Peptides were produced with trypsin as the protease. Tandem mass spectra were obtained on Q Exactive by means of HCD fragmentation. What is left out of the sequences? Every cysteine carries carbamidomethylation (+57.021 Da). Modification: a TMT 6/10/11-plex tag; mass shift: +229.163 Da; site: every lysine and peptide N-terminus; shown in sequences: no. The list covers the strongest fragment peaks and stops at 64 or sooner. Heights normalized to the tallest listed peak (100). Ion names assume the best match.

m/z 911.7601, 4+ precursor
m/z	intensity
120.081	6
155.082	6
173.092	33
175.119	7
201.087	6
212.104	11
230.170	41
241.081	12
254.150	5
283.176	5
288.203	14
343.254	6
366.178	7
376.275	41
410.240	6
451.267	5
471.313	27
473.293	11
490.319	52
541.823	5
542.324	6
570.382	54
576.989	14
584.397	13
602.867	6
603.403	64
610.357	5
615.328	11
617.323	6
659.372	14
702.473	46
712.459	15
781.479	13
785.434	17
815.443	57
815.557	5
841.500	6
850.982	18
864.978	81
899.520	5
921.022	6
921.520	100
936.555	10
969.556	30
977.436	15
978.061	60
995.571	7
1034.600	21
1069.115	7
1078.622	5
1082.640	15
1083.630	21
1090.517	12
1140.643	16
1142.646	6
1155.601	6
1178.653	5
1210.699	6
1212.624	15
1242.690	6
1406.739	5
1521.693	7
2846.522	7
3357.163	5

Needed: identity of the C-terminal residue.
Lysine, symbol K.

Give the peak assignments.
[(376.28, "y1 +K"), (490.32, "y2 +N"), (603.40, "y3 +L"), (702.47, "y4 +V"), (815.56, "y5 +L"), (785.43, "y26^4+"), (343.25, "b1 +I"), (659.37, "b9^2+"), (815.44, "b12^2+ +PTN"), (864.98, "b13^2+ +V"), (921.52, "b14^2+ +I"), (978.06, "b15^2+ +I"), (1034.60, "b16^2+ +L"), (1142.65, "b18^2+ +SE"), (1242.69, "b20^2+ +AE"), (473.29, "y2-NH3"), (969.56, "b15-NH3^2+"), (1069.12, "b17-H2O^2+"), (1406.74, "b23-NH3^2+"), (173.09, "int. EA-CO"), (201.09, "int. EA"), (230.17, "tag ion")]

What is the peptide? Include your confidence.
{"IYSLREPQTPTNVIILSEAEEESLVLNK": "very strong"}